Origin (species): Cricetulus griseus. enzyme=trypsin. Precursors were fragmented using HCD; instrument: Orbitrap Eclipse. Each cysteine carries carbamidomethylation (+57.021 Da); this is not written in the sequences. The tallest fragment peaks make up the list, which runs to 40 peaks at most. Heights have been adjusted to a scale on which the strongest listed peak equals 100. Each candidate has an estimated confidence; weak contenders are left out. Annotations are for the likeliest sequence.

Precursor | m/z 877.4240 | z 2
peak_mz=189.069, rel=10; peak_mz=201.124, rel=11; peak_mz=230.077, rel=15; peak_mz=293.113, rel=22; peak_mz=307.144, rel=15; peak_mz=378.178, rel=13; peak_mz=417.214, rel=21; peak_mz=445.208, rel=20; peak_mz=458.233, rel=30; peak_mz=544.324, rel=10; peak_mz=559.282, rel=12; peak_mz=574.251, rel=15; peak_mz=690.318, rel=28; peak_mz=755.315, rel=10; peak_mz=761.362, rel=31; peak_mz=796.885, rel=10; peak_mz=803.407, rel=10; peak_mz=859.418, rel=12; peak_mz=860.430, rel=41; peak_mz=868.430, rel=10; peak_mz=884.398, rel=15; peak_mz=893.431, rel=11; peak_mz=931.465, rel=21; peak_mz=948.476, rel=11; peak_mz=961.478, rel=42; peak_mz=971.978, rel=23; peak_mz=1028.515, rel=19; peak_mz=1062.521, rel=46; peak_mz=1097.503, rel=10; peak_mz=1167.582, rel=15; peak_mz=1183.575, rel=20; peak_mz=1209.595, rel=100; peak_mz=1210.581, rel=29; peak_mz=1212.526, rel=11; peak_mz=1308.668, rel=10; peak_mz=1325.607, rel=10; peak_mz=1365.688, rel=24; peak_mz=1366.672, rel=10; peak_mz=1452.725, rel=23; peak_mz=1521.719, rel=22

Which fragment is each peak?
| m/z | ion |
|---|---|
| 458.233 | y4 |
| 559.282 | y5 +T |
| 690.318 | y6 +M |
| 803.407 | y7 +I |
| 860.430 | y8 +G |
| 961.478 | y9 +T |
| 1062.521 | y10 +T |
| 1209.595 | y11 +F |
| 1308.668 | y12 +V |
| 1365.688 | y13 +G |
| 1452.725 | y14 +S |
| 189.069 | b2 +GM |
| 868.430 | precursor-H2O++ |
| 201.124 | internal-LS |

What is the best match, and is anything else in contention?
1. GMLSGVFTTGIMTPGER - 0.90

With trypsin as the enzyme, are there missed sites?
Missed cleavages: none.

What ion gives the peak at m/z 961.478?
The ion at m/z 961.478 is y9, corresponding to the last 9 residues (TGIMTPGER), charge 1+.